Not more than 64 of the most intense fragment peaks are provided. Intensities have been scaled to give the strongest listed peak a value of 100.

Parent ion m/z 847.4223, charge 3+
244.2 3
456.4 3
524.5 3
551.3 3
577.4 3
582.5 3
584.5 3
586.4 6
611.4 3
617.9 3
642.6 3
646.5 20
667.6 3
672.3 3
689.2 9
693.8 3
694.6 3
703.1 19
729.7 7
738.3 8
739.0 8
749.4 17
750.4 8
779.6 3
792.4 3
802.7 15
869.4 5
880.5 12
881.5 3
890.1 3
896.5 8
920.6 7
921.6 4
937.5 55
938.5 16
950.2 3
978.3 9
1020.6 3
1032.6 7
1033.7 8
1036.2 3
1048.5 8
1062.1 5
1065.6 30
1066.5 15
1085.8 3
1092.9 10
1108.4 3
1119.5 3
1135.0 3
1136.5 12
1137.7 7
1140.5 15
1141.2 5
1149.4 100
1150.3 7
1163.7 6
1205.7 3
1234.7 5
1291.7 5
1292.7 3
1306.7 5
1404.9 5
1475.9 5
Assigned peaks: 244.2 is y2, 456.4 is b4, 582.5 is b10^2, 584.5 is b5, 586.4 is y5, 617.9 is b11^2, 646.5 is b12^2, 689.2 is y13^2, 703.1 is b13^2, 738.3 is b14^2 or b7-H2O, 749.4 is y6, 750.4 is y6 M+1, 802.7 is b15^2, 869.4 is b8, 880.5 is y7, 881.5 is y7 M+1, 896.5 is b17^2, 937.5 is y8, 938.5 is y8 M+1, 978.3 is b18^2, 1032.6 is b9, 1048.5 is y9-NH3, 1065.6 is y9, 1066.5 is y9 M+1, 1092.9 is b20^2, 1119.5 is y10-NH3, 1136.5 is y10, 1140.5 is b21-H2O^2 or b21-NH3^2, 1149.4 is b21^2, 1163.7 is b10, 1234.7 is b11, 1291.7 is b12, 1292.7 is b12 M+1, 1306.7 is y12, 1475.9 is b14
Interpretation: NLDLKGDLYMAGLAQGMYS[Formyl]NLPK
Assignment confidence: 85%
Modified residues: formylation on S19
Elemental formula: C112H178N28O35S2
Calculated mass: 2539.2451 Da
Explained intensity: 79%
Backbone bonds with an ion: 15 of 22
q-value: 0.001

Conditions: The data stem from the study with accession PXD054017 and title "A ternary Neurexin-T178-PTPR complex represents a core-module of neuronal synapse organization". The study covers Mus musculus and Rattus norvegicus. Sample details: material: brain membrane fraction; treatment: affinity purification with anti-NRX3; method: Orbitrap Elite, CID top10. The digestion used trypsin. Fragments were measured at unit resolution, so match them within 0.5 m/z.